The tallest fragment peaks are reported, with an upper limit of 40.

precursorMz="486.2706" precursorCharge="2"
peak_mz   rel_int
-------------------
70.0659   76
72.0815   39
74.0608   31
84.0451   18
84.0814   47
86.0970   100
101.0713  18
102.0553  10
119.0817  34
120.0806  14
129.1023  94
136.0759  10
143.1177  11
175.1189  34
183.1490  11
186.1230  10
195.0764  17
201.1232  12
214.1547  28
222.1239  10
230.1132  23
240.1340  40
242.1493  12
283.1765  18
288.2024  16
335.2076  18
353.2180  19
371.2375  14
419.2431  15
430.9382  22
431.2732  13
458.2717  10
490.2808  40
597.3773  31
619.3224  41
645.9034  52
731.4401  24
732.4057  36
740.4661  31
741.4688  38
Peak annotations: 175.1189 y1 +R; 288.2024 y2 +L; 419.2431 y3 +M; 490.2808 y4 +A; 619.3224 y5 +E; 732.4057 y6 +L; 240.1340 b2 +(pyro)-QK; 353.2180 b3 +L; 222.1239 b2-H2O; 335.2076 b3-H2O; 84.0451 a1; 84.0814 imm. K-NH3; 86.0970 imm. L/I; 101.0713 imm. Q; 102.0553 imm. E
Sequence: (pyro)-QKLEAMLR
Estimated confidence: 99%
Modifications: cyclisation to pyroglutamate on the N-terminus | Matched intensity: 41%

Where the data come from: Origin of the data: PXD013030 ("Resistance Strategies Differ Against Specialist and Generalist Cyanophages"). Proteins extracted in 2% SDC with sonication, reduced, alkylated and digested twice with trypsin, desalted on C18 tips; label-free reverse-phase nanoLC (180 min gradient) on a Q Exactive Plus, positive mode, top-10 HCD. The sample: organism: Synechococcus; treatment: uninfected. The peptides come from proteins digested with trypsin. Note that fragmentation was by HCD.